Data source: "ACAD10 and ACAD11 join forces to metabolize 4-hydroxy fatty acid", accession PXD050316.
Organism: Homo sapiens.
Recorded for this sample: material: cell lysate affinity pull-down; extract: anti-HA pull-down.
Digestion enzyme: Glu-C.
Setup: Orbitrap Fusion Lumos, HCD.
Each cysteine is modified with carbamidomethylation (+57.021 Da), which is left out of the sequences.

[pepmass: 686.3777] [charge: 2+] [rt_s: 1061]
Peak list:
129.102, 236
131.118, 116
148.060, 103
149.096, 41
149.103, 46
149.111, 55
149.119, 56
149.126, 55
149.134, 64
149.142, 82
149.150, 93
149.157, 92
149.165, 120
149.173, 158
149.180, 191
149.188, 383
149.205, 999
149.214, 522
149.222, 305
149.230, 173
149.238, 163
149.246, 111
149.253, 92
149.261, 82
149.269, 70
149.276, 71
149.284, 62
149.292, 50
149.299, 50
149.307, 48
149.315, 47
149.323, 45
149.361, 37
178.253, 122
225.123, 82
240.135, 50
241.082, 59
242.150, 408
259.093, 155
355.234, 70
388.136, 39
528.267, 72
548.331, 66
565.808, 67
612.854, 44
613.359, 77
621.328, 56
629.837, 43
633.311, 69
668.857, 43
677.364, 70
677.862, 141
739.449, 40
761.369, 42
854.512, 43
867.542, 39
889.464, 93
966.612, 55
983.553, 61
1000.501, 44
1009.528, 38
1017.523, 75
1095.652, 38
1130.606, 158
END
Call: LQLQKQKVEEE
Match probability: 99%
Mods: none
Molecular formula: C59H102N16O21
Precursor mass error: +0.2 ppm
Matched intensity: 26%
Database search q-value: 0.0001
Protein's organism: Homo sapiens
Neutral mass: 1370.741 Da
Order not fixed by the main ion series: none
Fragment ions: 148.06 = y1+, 633.31 = y5+, 761.37 = y6+, 889.46 = y7+, 1017.52 = y8+, 1130.61 = y9+, 565.81 = y9++, 629.84 = y10++, 242.15 = b2+, 355.23 = b3+, 739.45 = b6+, 867.54 = b7+, 966.61 = b8+, 1095.65 = b9+, 548.33 = b9++, 612.85 = b10++, 259.09 = y2-H2O+, 388.14 = y3-H2O+, 1000.50 = y8-NH3+, 621.33 = y10-NH3++, 225.12 = b2-NH3+, 677.86 = precursor-NH3++